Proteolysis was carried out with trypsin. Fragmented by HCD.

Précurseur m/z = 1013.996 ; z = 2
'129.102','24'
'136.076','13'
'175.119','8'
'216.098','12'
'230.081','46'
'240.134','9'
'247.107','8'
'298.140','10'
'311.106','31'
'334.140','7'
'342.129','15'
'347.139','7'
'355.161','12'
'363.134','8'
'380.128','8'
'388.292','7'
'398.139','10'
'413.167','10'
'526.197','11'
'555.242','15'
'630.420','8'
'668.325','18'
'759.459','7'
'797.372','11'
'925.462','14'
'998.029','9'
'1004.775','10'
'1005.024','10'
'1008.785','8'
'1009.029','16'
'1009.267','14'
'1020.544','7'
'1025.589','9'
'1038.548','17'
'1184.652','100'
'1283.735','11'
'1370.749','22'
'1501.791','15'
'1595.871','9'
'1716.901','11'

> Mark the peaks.
  388.292 y3 +KLK
  630.420 y5 +LE
  759.459 y6 +E
  1184.652 y10
  1283.735 y11 +V
  1370.749 y12 +S
  1501.791 y13 +M
  1716.901 y15 +SQ
  311.106 b2 +YM[+15.9949]
  398.139 b3 +S
  526.197 b4 +Q
  129.102 y1-H2O
  247.107 b2-CH4SO
  334.140 b3-CH4SO
  380.128 b3-H2O
  216.098 SQ internal
  347.139 SQM internal
  355.161 PEQ internal
  363.134 M[+15.9949]SQ internal
  555.242 PEQAE internal
  668.325 PEQAEL internal
  136.076 imm. Y

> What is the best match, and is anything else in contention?
YM[+15.9949]SQMSVPEQAELEKLK (confidence 99%)

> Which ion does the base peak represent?
The identity of the m/z 1184.652 peak is y10: the last 10 residues (PEQAELEKLK), charge 1+.